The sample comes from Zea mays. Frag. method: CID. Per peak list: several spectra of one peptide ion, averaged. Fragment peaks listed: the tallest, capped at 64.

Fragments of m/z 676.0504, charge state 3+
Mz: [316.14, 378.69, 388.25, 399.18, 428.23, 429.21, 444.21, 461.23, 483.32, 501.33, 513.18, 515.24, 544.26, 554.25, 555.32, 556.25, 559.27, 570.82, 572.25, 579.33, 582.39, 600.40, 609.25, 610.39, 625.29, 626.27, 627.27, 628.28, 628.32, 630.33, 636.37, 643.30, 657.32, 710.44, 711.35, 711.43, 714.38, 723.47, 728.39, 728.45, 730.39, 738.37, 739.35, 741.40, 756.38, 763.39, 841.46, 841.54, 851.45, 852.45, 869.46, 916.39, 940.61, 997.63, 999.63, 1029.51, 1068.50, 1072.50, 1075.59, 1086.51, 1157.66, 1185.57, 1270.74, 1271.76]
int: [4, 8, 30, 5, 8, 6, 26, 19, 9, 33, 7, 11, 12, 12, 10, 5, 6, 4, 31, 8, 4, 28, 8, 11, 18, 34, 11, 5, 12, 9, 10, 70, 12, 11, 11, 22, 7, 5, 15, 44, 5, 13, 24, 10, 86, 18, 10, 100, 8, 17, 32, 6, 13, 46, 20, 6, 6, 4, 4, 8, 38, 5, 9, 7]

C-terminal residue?
Lysine (K).

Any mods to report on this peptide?
Yes, the peptide is modified: carbamidomethylation on C9.

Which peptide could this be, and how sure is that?
QSDLQALLC(cam)GVLQVIIQK
Confidence: very high, 99%
Other possibilities: -

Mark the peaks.
841.54 y7, 756.38 b7, 643.30 b6, 997.63 y9, 728.45 y6, 1157.66 y10, 626.27 b6-17, 501.33 y4, 869.46 b8, 572.25 b5, 388.25 y3, 600.40 y5, 444.21 b4, 739.35 b7-17, 711.43 y6-17, 625.29 b6-18, 728.39 a7, 738.37 b7-18, 940.61 y8, 554.25 b5-18, 544.26 a5, 627.27 b6-17 M+1, 841.46 a8, 483.32 y4-18, 1270.74 y11, 851.45 b8-18, 1086.51 b10, 579.33 y10^2, 1068.50 b10-18, 1185.57 b11, 628.28 b6-17 M+2, 570.82 y10-17^2, 316.14 internal SDL